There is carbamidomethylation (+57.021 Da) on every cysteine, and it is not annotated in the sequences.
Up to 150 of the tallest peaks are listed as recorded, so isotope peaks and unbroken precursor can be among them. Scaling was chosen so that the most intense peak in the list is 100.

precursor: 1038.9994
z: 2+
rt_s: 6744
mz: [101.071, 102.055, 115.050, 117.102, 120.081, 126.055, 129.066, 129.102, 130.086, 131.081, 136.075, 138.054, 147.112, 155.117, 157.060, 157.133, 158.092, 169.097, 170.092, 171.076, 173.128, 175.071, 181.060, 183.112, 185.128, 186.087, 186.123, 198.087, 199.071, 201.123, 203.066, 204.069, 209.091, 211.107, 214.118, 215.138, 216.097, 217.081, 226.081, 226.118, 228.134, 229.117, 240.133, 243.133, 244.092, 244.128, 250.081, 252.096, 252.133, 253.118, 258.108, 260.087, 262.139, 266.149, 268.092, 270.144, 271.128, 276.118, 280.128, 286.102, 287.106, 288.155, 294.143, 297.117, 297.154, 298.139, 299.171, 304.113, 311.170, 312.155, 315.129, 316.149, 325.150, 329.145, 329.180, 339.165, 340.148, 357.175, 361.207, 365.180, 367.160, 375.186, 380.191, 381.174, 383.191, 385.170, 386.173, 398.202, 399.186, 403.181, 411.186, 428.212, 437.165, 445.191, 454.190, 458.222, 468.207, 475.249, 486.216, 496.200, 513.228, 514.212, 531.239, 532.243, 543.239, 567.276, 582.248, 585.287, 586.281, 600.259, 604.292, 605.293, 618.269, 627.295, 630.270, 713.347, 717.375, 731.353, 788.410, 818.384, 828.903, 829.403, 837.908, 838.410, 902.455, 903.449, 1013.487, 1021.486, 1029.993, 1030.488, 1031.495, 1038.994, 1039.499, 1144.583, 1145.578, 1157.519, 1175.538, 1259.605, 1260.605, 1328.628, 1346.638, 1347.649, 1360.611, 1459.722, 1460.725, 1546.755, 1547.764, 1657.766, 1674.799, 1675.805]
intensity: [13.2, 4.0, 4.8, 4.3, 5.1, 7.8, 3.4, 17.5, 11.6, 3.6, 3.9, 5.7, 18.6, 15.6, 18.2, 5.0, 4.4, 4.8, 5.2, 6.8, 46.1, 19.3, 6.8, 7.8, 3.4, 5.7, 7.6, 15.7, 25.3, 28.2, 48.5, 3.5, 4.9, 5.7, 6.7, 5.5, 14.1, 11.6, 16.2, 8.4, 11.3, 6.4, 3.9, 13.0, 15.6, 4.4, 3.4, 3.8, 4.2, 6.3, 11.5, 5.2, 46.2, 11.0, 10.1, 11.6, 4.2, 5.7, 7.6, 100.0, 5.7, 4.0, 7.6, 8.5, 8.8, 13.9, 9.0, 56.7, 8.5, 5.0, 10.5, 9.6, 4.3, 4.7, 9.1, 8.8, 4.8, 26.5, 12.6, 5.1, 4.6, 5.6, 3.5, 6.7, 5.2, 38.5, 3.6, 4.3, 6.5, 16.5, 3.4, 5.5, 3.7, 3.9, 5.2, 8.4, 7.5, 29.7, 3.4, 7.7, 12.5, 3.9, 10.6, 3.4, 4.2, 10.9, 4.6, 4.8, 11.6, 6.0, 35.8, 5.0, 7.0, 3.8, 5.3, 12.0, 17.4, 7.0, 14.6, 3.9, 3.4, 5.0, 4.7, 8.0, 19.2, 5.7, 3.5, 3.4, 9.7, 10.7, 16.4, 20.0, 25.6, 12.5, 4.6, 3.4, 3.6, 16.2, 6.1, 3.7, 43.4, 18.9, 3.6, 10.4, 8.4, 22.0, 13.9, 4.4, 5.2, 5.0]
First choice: SDTVQSLSDLENAIENVDK - 99%
Mods: none
Chemical formula: C85H141N23O37
Calculated monoisotopic mass: 2075.9859 Da
Backbone bonds with an ion: 17 of 18
Measured neutral mass: 2075.984 Da
Specificity: one end was not made by the enzyme
Fragment annotation:
147.112,y1
262.139,y2
361.207,y3
475.249,y4
604.292,y5
717.375,y6
788.410,y7
902.455,y8
1031.495,y9
1144.583,y10
1259.605,y11
1346.638,y12
1459.722,y13
1546.755,y14
1674.799,y15
837.908,y15^2+
203.066,b2
304.113,b3
403.181,b4
531.239,b5
618.269,b6
731.353,b7
818.384,b8
1175.538,b11
1360.611,b13
129.102,y1-H2O
130.086,y1-NH3
244.128,y2-H2O
458.222,y4-NH3
586.281,y5-H2O
1013.487,y9-H2O
1328.628,y12-H2O
828.903,y15-H2O^2+
829.403,y15-NH3^2+
286.102,b3-H2O
385.170,b4-H2O
513.228,b5-H2O
514.212,b5-NH3
600.259,b6-H2O
713.347,b7-H2O
1157.519,b11-H2O
175.071,a2
276.118,a3
375.186,a4
1029.993,prec-H2O^2+
1038.994,prec^2+
157.133,AI-CO internal
158.092,NA-CO internal
173.128,TV-CO internal
183.112,TV-H2O internal
185.128,AI internal
186.087,NA internal
186.123,NV-CO internal
198.087,QS-H2O internal
199.071,DT-H2O internal
201.123,TV internal
214.118,NV internal
215.138,LE-CO internal
216.097,QS internal
217.081,DT internal
226.081,EN-H2O internal
228.134,VQ internal
229.117,DL internal
243.133,LE internal
244.092,EN internal
270.144,SLS-H2O internal
288.155,SLS internal
297.117,ENA-H2O internal
298.139,DTV-H2O internal
299.171,NAI internal
311.170,TVQ-H2O internal
315.129,ENA internal
316.149,DTV internal
329.145,NVD internal
329.180,TVQ internal
339.165,LEN-H2O internal
357.175,LEN internal
428.212,LENA internal
445.191,SDLE internal
101.071,Q immonium
102.055,E immonium
204.069,b2 isotope
287.106,b3-H2O isotope
386.173,b4-H2O isotope
532.243,b5 isotope
605.293,y5 isotope
838.410,y15^2+ isotope
1030.488,prec-H2O^2+ isotope
1039.499,prec^2+ isotope
1145.578,y10 isotope
1260.605,y11 isotope
1347.649,y12 isotope
1460.725,y13 isotope
1547.764,y14 isotope
1675.805,y15 isotope

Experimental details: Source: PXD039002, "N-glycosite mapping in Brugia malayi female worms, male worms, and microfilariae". The analysed material came from Brugia malayi. Experimental condition: material: microfilariae; time: microfilariae; treatment: PNGase F deglycosylation in 18O water; extract: total tryptic peptides (no enrichment). The proteins underwent trypsin digestion. MS/MS on Q Exactive, fragmentation by HCD.